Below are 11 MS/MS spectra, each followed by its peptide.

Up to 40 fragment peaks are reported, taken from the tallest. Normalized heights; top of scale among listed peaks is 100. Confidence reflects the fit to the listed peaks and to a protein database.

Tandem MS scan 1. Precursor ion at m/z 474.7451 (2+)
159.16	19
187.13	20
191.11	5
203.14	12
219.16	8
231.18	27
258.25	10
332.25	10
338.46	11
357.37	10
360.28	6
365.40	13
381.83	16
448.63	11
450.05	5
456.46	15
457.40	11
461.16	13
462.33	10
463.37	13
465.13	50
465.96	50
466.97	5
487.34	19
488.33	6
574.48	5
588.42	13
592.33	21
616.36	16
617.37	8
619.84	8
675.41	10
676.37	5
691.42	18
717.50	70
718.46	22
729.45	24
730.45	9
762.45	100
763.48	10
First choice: SVAVEMGQK 0.98
Monoisotopic mass: 947.4746 Da | Error: +1.1 ppm | Backbone bonds with an ion: 5 of 8 | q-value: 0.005
Peak assignments: 159.16 = a2, 187.13 = b2, 258.25 = b3, 332.25 = y3, 357.37 = b4, 381.83 = y7 2+, 463.37 = y4, 592.33 = y5, 617.37 = b6, 691.42 = y6, 762.45 = y7, 763.48 = y7 isotope

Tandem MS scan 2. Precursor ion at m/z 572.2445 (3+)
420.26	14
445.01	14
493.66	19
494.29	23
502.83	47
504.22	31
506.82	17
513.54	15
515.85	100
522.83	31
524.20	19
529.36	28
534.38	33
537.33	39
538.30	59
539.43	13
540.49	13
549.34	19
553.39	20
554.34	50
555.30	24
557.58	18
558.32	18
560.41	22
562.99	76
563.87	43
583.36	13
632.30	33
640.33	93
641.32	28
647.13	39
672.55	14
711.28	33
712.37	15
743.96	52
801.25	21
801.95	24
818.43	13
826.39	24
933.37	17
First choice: LDKNEEC(cam)DAGYTGDK 0.99
Monoisotopic mass: 1713.7152 Da | Error: -2.1 ppm | Backbone bonds with an ion: 7 of 14 | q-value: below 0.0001
Peak assignments: 420.26 = y4, 493.66 = y9 2+ or b8-H2O 2+, 502.83 = b8 2+, 538.30 = b9 2+, 583.36 = y5, 640.33 = y6, 641.32 = y6 isotope, 711.28 = y7, 743.96 = y13 2+, 801.25 = y14 2+, 826.39 = y8

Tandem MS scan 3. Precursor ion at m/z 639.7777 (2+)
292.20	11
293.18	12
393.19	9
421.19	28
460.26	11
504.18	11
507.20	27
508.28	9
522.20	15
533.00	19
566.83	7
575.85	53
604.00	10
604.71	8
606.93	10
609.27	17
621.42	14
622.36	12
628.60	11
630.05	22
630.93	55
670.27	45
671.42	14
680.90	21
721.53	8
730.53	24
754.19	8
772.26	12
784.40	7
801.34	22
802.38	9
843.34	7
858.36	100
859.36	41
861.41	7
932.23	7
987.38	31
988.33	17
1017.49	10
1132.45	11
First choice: AGYEGMYC(cam)TVK 0.99
Monoisotopic mass: 1277.5420 Da | Error: -0.9 ppm | Backbone bonds with an ion: 9 of 10 | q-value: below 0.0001
Peak assignments: 292.20 = b3, 393.19 = a4, 421.19 = b4, 460.26 = b5-H2O, 507.20 = y4, 508.28 = y4 isotope, 566.83 = y9-H2O 2+, 575.85 = y9 2+, 604.71 = y10 2+, 609.27 = b6, 630.93 = precursor-H2O 2+, 670.27 = y5, 671.42 = y5 isotope, 754.19 = b7-H2O, 772.26 = b7, 784.40 = y6-NH3, 801.34 = y6, 802.38 = y6 isotope, 858.36 = y7, 859.36 = y7 isotope, 932.23 = b8, 987.38 = y8, 988.33 = y8 isotope, 1132.45 = b10

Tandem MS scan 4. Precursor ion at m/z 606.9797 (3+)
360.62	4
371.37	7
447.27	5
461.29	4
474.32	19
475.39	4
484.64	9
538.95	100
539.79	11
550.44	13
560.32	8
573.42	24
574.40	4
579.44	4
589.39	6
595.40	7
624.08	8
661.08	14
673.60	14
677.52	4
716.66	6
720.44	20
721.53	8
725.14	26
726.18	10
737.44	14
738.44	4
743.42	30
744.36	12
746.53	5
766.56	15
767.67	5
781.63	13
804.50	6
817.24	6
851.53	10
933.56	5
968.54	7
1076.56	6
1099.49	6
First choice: DAALQLMPQMFVDALR 0.99
Monoisotopic mass: 1817.9168 Da | Error: +0.3 ppm | Backbone bonds with an ion: 10 of 15 | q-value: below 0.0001
Peak assignments: 371.37 = b4, 474.32 = y4, 475.39 = y4 isotope, 484.64 = b9 2+, 538.95 = y9 2+, 550.44 = b10 2+, 573.42 = y5, 574.40 = y5 isotope, 624.08 = b11 2+, 661.08 = y11 2+, 673.60 = b12 2+, 720.44 = y6, 721.53 = y6 isotope, 725.14 = y12 2+, 743.42 = b7, 744.36 = b7 isotope, 766.56 = b14 2+, 781.63 = y13 2+, 817.24 = y14 2+, 851.53 = y7, 968.54 = b9, 1076.56 = y9, 1099.49 = b10

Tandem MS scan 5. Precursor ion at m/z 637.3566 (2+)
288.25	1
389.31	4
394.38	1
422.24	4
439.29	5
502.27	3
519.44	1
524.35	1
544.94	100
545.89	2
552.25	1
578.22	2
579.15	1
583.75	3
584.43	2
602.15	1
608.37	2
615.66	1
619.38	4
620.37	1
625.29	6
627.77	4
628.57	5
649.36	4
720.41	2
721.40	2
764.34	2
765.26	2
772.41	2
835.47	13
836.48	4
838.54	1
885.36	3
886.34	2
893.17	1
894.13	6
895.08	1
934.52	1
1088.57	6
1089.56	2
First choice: ANPGVWFLTLR 0.99
Monoisotopic mass: 1272.6979 Da | Error: +0.6 ppm | Backbone bonds with an ion: 5 of 10 | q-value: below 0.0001
Peak assignments: 389.31 = y3, 422.24 = b5-NH3, 439.29 = b5, 502.27 = y4, 544.94 = y9 2+, 608.37 = b6-NH3, 625.29 = b6, 628.57 = precursor-H2O 2+, 649.36 = y5, 772.41 = b7, 835.47 = y6, 836.48 = y6 isotope, 885.36 = b8, 886.34 = b8 isotope, 1088.57 = y9, 1089.56 = y9 isotope

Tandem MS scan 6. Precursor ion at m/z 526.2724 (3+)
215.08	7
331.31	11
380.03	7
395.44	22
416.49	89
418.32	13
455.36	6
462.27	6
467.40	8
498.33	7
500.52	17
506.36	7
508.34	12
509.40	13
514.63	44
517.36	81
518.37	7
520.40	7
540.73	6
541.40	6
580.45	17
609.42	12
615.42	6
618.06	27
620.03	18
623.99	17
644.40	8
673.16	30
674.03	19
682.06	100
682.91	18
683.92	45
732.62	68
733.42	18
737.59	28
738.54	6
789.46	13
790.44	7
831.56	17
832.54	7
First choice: QKGDMLEMILSSPK 0.90
Monoisotopic mass: 1575.8001 Da | Error: -3.0 ppm | Backbone bonds with an ion: 6 of 13 | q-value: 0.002
Peak assignments: 215.08 = b4 2+, 331.31 = y3, 418.32 = y4, 467.40 = b8 2+, 500.52 = y9-H2O 2+, 509.40 = y9 2+, 520.40 = precursor-H2O 3+, 580.45 = b10 2+, 623.99 = b11 2+, 644.40 = y6, 673.16 = b6

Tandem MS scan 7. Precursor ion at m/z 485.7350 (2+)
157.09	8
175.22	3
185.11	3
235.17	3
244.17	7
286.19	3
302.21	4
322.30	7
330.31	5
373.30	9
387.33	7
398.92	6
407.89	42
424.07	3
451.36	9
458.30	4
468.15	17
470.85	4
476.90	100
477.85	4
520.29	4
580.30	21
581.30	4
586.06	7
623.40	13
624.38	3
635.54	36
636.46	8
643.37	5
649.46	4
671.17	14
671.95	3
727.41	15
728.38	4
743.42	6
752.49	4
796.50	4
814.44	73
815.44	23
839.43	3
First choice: GVSFEEFR 0.99
Monoisotopic mass: 969.4556 Da | Error: -0.2 ppm | Backbone bonds with an ion: 6 of 7 | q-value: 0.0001
Peak assignments: 175.22 = y1, 244.17 = b3, 322.30 = y2, 373.30 = b4-H2O, 407.89 = y6 2+, 451.36 = y3, 476.90 = precursor-H2O 2+, 520.29 = b5, 580.30 = y4, 581.30 = y4 isotope, 649.46 = b6, 727.41 = y5, 728.38 = y5 isotope, 814.44 = y6, 815.44 = y6 isotope

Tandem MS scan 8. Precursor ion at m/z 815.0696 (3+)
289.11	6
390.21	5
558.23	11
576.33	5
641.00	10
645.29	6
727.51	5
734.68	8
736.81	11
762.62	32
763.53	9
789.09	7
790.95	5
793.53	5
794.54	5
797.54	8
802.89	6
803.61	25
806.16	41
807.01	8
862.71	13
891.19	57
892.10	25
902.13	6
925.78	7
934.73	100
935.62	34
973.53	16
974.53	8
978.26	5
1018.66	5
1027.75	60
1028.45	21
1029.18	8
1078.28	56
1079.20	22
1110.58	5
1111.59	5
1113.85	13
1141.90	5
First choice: C(cam)GATWSGLSGSVGIHPTTAEEVVK 0.99
Monoisotopic mass: 2442.1849 Da | Error: +0.8 ppm | Backbone bonds with an ion: 11 of 23 | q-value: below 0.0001
Peak assignments: 289.11 = b3, 390.21 = b4, 558.23 = b5-H2O, 576.33 = b5, 641.00 = y12 2+, 645.29 = b6-H2O, 762.62 = y15 2+, 806.16 = y16 2+, 862.71 = y17 2+, 891.19 = y18 2+, 934.73 = y19 2+, 973.53 = y9, 974.53 = y9 isotope, 1018.66 = y20-H2O 2+, 1027.75 = y20 2+, 1078.28 = y21 2+, 1110.58 = y10, 1113.85 = y22 2+

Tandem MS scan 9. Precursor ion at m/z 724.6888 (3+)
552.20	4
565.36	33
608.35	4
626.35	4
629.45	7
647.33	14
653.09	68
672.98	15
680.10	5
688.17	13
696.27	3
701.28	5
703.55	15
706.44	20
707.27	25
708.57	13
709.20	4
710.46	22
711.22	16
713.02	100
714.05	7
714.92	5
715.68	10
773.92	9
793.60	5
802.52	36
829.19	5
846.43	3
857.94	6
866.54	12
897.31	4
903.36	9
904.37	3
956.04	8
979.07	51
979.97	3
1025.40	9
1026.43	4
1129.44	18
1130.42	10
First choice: QSPQQGTSTKPEGGTTSQQPK 0.99
Monoisotopic mass: 2171.0455 Da | Error: -0.4 ppm | Backbone bonds with an ion: 10 of 20 | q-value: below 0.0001
Peak assignments: 552.20 = b5-NH3, 565.36 = y11 2+, 629.45 = y12 2+, 653.09 = y19 3+, 680.10 = y13 2+, 688.17 = y6, 709.20 = b7-H2O, 773.92 = y15 2+, 802.52 = y16 2+, 846.43 = y8, 866.54 = y17 2+, 897.31 = b9-H2O, 903.36 = y9, 904.37 = y9 isotope, 956.04 = b19-H2O 2+, 979.07 = y19 2+, 1025.40 = b10-H2O, 1129.44 = y11, 1130.42 = y11 isotope

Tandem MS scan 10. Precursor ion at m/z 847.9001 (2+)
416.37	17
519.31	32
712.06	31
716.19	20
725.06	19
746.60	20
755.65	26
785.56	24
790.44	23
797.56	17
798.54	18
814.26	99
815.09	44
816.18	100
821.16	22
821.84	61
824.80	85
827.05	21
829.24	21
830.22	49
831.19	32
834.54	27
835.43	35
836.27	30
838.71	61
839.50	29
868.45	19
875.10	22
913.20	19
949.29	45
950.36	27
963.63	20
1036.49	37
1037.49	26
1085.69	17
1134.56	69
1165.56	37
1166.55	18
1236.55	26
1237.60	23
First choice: ALSWAESDSDLC(cam)LAR as its M+1 isotope 0.90
Monoisotopic mass: 1692.7777 Da | Backbone bonds with an ion: 8 of 14
Peak assignments: 519.31 = y4, 712.06 = y12 2+, 755.65 = y13 2+, 834.54 = y7, 838.71 = precursor-H2O 2+, 949.29 = y8, 950.36 = y8 isotope, 1036.49 = y9, 1037.49 = y9 isotope, 1165.56 = y10, 1166.55 = y10 isotope, 1236.55 = y11, 1237.60 = y11 isotope

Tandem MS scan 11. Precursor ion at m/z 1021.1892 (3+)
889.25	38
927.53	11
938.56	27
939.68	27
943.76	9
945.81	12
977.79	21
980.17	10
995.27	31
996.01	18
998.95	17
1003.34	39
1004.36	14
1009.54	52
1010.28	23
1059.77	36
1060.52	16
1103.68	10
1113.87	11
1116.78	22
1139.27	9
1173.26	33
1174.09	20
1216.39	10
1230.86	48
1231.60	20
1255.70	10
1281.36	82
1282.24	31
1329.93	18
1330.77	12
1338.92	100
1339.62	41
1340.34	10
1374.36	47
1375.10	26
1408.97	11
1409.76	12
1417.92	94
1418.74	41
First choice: LNSADTDNLEIVYENPKQLELVTSEVK 0.90
Monoisotopic mass: 3060.5503 Da | Error: -1.5 ppm | Backbone bonds with an ion: 10 of 26 | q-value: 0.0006
Peak assignments: 889.25 = y15 2+, 938.56 = y16 2+, 945.81 = y25 3+, 995.27 = y17 2+, 1059.77 = y18 2+, 1173.26 = y20 2+, 1230.86 = y21 2+, 1255.70 = y11-H2O, 1281.36 = y22 2+, 1338.92 = y23 2+, 1374.36 = y24 2+, 1408.97 = b25 2+ or y25-H2O 2+, 1417.92 = y25 2+

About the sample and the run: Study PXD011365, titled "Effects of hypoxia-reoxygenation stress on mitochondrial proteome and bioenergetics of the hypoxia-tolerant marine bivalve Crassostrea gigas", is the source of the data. The sample material stems from Magallana gigas. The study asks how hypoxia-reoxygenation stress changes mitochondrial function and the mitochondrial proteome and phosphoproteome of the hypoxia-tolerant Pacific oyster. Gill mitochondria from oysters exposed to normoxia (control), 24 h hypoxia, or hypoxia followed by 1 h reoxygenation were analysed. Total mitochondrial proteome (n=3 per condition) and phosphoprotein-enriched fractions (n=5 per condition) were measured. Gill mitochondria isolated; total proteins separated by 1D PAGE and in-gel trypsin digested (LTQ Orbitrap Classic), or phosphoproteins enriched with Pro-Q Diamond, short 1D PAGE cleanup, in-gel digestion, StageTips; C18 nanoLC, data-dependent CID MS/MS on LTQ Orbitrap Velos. Enzyme: trypsin. The fragment scans are low resolution (about ±0.5 m/z).